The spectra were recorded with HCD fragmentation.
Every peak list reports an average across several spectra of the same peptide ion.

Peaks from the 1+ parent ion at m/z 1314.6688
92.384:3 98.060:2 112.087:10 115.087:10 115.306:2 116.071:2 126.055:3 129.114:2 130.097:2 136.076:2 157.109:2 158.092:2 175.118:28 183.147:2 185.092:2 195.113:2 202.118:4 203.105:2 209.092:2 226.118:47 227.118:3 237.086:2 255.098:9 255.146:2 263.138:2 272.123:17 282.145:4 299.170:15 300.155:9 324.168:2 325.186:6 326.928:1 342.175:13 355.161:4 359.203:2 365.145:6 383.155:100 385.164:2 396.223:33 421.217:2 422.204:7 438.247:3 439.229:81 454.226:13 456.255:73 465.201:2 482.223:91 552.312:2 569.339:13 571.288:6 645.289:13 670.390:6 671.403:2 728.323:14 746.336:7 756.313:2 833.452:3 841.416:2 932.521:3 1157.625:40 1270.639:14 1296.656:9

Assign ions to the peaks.
175.118 y1; 359.203 y3; 456.255 y4; 569.339 y5; 670.390 y6; 833.452 y7; 932.521 y8; 1157.625 y10; 255.098 b2; 383.155 b3; 482.223 b4; 645.289 b5; 746.336 b6; 157.109 y1-H2O; 438.247 y4-H2O; 552.312 y5-NH3; 728.323 b6-H2O; 841.416 b7-H2O; 355.161 a3; 454.226 a4; 1296.656 prec-H2O; 185.092 int. PS; 195.113 int. PP; 226.118 int. PQ; 263.138 int. VY; 282.145 int. PPS; 325.186 int. PQV; 112.087 immonium R-NH3; 129.114 immonium R; 136.076 immonium Y; 227.118 int. PQ+i; 671.403 y6+i

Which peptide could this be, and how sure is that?
E[+27.9949]PQVYTLPPSR [99%]

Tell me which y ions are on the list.
y1, y3, y4, y5, y6, y7, y8 and y10.

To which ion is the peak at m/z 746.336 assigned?
That peak, m/z 746.336, is b6: the first 6 residues (EPQVYT), charge 1+.